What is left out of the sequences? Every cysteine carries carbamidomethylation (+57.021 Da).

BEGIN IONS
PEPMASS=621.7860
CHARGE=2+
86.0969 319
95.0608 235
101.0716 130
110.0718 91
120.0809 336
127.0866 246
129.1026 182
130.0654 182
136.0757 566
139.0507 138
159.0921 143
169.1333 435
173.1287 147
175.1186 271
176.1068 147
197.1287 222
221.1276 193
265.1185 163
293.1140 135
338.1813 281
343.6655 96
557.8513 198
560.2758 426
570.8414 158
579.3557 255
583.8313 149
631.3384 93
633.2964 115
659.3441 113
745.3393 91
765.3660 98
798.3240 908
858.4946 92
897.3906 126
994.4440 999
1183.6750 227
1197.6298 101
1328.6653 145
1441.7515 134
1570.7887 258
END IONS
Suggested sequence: FTPVSEEDYR (99%)
Mods: none
Calculated mass: 1241.5564 Da
Intensity explained: 39%
Bond coverage: 5 of 9
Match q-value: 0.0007
Precursor neutral mass: 1241.557 Da
Residues whose order the peaks leave open: F1-T2, S5-D8
Ions assigned: 175.1186 y1 | 338.1813 y2 | 798.3240 y6 | 897.3906 y7 | 994.4440 y8 | 221.1276 a2 | 120.0809 imm. F | 136.0757 imm. Y

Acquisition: Source organism: Pseudomonas aeruginosa BWHPSA046. Recorded for this sample: strain: PAO1; material: total cell lysate; extract: streptavidin enrichment of desthiobiotin-clicked proteins. The protease used was trypsin. The mass spectrometer was Q Exactive Plus. Fragment m/z values are singly charged equivalents where a charge could be assigned, and as recorded otherwise.